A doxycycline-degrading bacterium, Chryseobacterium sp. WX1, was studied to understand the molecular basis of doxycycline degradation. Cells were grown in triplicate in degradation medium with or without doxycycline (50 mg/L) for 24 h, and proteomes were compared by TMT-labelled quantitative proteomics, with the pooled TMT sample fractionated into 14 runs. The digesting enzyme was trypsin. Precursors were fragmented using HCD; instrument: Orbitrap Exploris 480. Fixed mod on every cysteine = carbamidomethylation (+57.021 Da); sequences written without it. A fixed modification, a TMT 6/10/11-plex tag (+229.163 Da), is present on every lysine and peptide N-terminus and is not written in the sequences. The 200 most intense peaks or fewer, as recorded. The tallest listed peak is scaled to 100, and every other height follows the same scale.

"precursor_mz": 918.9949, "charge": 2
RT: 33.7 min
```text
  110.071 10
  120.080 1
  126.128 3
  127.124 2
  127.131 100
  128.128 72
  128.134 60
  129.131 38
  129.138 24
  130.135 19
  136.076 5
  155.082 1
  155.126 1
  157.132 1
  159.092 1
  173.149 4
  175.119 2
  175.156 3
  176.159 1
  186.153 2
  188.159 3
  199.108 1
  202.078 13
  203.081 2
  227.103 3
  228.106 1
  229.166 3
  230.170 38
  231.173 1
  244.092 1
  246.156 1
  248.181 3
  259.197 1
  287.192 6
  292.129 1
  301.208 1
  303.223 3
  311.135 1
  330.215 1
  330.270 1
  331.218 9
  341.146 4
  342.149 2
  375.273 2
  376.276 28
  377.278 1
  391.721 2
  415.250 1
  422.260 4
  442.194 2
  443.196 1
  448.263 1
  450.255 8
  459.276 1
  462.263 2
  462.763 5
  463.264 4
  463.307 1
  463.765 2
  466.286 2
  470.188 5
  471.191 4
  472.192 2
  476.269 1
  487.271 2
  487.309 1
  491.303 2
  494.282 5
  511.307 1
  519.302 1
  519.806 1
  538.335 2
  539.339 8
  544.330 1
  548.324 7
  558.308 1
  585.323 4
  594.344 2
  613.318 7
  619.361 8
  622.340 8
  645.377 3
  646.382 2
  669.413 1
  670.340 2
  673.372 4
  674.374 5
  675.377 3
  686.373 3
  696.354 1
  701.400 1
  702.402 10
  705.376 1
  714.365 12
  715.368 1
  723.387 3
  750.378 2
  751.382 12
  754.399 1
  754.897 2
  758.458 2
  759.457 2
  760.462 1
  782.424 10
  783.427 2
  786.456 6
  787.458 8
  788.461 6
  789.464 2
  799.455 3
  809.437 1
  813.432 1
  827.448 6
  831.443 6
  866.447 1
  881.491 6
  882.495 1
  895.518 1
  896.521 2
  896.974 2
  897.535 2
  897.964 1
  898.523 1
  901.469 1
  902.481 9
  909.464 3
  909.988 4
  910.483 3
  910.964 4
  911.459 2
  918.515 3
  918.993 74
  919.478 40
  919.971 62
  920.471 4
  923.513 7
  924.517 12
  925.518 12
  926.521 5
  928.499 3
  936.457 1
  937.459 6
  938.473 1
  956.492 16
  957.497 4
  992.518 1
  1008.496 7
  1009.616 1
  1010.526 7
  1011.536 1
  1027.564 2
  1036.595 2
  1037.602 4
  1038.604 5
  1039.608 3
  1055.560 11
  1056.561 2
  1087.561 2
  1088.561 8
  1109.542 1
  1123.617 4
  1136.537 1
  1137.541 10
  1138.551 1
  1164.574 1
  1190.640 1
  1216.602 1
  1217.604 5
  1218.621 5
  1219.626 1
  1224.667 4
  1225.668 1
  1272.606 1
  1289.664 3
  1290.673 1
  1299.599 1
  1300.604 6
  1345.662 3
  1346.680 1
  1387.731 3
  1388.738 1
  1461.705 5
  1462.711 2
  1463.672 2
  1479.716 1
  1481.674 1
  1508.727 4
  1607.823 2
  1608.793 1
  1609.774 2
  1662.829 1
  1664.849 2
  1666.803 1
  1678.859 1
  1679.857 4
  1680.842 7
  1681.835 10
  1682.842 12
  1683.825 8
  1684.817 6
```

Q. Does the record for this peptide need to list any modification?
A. None.

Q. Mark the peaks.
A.
reporter ion: 126.128
reporter ion: 127.124
reporter ion: 127.131
reporter ion: 128.128
reporter ion: 128.134
reporter ion: 129.131
reporter ion: 129.138
reporter ion: 130.135
imm(Y): 136.076
intact tag: 230.170
intact tag 13C: 231.173
int. AGD: 244.092
a1: 259.197
b1: 287.192
int. YAG: 292.129
y1: 376.276
y1 13C: 377.278
a2: 422.260
b2: 450.255
y2: 491.303
y3: 548.324
a3: 585.323
b3: 613.318
y4: 619.361
a4: 686.373
b4-H2O: 696.354
b4: 714.365
b4 13C: 715.368
y5: 782.424
y5 13C: 783.427
a5: 799.455
b5-H2O: 809.437
b5: 827.448
y6: 881.491
y6 13C: 882.495
precursor-H2O 2+: 909.988
precursor-H2O 2+ 13C: 910.483
precursor 2+: 918.993
a6: 928.499
b6: 956.492
b6 13C: 957.497
y7-H2O: 992.518
y7: 1010.526
y7 13C: 1011.536
a7: 1027.564
b7: 1055.560
b7 13C: 1056.561
y8: 1123.617
b8: 1218.621
b8 13C: 1219.626
y9: 1224.667
y9 13C: 1225.668
b9: 1289.664
b9 13C: 1290.673
y10: 1387.731
y10 13C: 1388.738
b11: 1461.705
b11 13C: 1462.711

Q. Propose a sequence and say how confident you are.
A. GYYTIEVYAGDK (prob. 0.99)

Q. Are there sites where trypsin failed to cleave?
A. No, none.

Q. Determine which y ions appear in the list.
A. y1, y2, y3, y4, y5, y6, y7, y8, y9 and y10.